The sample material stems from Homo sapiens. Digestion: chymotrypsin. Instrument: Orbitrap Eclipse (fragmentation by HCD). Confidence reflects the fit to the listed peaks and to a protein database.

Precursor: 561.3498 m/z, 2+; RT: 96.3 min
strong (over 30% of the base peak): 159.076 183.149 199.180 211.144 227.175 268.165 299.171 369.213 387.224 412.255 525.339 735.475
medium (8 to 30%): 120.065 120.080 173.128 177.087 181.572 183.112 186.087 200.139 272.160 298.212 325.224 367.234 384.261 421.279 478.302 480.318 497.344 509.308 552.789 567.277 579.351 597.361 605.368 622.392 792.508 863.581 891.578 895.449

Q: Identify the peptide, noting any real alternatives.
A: IIANIPLPLGT 0.99

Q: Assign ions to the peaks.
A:
mz,ion
120.065,y1
159.076,y2-H2O
177.087,y2
183.149,int IP-CO
186.087,int AN
199.180,a2
211.144,int IP
227.175,b2
268.165,int PLG
272.160,y3-H2O
298.212,b3
299.171,int IAN
369.213,y4-H2O
384.261,a4
387.224,y4
412.255,b4
421.279,int IPLP
478.302,int PLPLG
497.344,a5
525.339,b5
579.351,y6-H2O
597.361,y6
605.368,b6-NH3
622.392,b6
735.475,b7